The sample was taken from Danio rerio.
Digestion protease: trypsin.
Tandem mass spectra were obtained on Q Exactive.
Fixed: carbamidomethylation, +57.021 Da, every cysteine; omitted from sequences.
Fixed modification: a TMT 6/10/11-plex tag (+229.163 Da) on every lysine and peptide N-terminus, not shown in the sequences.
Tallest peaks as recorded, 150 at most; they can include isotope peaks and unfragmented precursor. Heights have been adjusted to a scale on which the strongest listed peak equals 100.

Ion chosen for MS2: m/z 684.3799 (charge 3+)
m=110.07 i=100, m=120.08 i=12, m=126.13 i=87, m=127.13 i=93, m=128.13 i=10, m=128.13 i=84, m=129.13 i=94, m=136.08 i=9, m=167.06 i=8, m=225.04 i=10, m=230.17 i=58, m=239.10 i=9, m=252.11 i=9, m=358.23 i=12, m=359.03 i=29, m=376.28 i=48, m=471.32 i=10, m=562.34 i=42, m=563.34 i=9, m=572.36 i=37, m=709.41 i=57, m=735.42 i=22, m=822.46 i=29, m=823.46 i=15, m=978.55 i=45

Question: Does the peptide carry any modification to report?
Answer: No, none to report.

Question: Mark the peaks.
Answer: 110.07 imm H, 129.13 reporter, 127.13 reporter, 126.13 reporter, 128.13 reporter, 230.17 tag ion, 709.41 y(4), 376.28 y(1), 978.55 b(8), 562.34 y(3), 572.36 b(4), 822.46 b(6), 735.42 b(5), 823.46 b(6) iso1, 120.08 imm F, 358.23 b(2), 128.13 reporter, 471.32 b(3), 563.34 y(3) iso1, 252.11 internal-NH, 136.08 imm Y

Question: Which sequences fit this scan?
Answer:
  AGLTYSVGINHFADK, 99%

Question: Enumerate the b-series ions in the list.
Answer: b2, b3, b4, b5, b6 and b8.

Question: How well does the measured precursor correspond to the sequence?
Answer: The calculated value is m/z 684.3824, and the resulting error is -3.6 ppm.

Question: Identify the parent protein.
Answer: Zgc:123103 (zgc:123103, Q3B7G2), residues 278 to 292; it is shared, with other genes numbering 3.